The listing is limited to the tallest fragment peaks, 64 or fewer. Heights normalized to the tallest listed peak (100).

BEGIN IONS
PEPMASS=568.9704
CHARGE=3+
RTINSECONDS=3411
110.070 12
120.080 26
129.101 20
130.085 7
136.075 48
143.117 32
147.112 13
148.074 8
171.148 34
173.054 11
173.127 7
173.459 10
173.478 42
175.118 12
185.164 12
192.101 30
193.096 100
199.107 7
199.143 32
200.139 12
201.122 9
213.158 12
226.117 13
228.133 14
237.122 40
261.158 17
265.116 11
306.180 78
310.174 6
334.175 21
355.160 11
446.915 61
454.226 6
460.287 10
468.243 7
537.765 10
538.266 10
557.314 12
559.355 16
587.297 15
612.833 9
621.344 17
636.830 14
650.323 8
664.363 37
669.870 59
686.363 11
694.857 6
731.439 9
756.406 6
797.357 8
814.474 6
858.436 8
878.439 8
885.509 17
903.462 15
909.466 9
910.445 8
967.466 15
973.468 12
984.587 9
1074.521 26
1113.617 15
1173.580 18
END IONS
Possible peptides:
1. [+57.0215]-YIVVVTDGHPVTGYK [moderate]
Precursor neutral mass: 1703.889 Da
Fragment matches:
imm. H 110.070
y1-18 129.101
y1-17 130.085
imm. Y 136.075
y1 147.112
a1 193.096
a2 306.180
y2 310.174
b2 334.175
y4 468.243
y10(2+) 537.765
y10(2+) iso1 538.266
y11(2+) 587.297
y12(2+) 636.830
y6 664.363
y13(2+) 686.363
y8 858.436
y9 973.468
y10 1074.521
y11 1173.580

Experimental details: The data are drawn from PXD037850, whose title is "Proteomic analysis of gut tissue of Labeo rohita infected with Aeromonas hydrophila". The sample derives from Labeo rohita. The sample: material: intestine tissue; treatment: vehicle (PBS injection); time: 48 hours post infection. Protein cleavage by trypsin. Peptides were fragmented with HCD and the spectra were recorded on Orbitrap Fusion.